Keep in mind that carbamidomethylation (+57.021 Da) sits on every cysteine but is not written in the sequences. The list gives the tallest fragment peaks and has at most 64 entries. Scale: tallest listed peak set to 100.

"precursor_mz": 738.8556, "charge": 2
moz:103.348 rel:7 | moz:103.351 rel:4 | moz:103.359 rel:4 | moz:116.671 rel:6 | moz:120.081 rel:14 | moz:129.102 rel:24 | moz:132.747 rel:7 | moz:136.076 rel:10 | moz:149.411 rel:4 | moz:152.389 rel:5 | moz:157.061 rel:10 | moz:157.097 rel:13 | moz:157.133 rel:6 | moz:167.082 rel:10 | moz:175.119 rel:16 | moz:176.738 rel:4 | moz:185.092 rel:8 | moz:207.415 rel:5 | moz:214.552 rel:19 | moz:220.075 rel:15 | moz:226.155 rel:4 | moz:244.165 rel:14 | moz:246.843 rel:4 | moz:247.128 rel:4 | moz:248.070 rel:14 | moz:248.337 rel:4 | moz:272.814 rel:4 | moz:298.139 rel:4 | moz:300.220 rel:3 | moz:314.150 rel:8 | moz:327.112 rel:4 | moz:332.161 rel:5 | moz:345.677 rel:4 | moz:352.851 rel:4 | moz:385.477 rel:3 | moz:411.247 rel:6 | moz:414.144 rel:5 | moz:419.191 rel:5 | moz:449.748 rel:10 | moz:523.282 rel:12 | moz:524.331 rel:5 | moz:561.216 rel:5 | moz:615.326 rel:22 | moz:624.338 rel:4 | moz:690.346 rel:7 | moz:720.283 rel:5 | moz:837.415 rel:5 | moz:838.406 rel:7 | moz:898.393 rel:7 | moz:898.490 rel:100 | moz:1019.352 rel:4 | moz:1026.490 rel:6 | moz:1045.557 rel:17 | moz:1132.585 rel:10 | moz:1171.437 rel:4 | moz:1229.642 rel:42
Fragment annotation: 175.119 y1, 411.247 y3, 524.331 y4, 898.490 y7, 449.748 y7++, 1045.557 y8, 523.282 y8++, 1132.585 y9, 1229.642 y10, 615.326 y10++, 248.070 b2, 327.112 b3-H2O, 414.144 b4-H2O, 561.216 b5-H2O, 220.075 a2, 157.097 int. SP-CO, 167.082 int. SP-H2O, 185.092 int. SP, 314.150 int. PSF-H2O, 332.161 int. PSF, 419.191 int. SPSF, 120.081 imm. F, 136.076 imm. Y
Proposed sequence: CSPSFPNYIVHR (firm, 99%)
Modifications: only the fixed ones
Elemental formula: C66H97N19O18S
Calculated monoisotopic mass: 1475.6980 Da
Precursor mass error: -0.9 ppm
Share of listed intensity explained: 63%
Bond coverage: 7 of 11
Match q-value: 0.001
Protein match: Uncharacterized protein (AWC38_SpisGene21282, A0A2B4RA77)
Residues whose order the peaks leave open: C1-S2, P6-Y8, V10-H11

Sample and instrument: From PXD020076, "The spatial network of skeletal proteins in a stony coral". Sample source (organism): Stylophora pistillata. Conditions of this sample: material: skeleton (cleaned skeletal powder); treatment: BS3 cross-linking; extract: EDTA-soluble skeletal organic matrix. Enzyme used for proteolysis: trypsin. Measured on Q Exactive HF.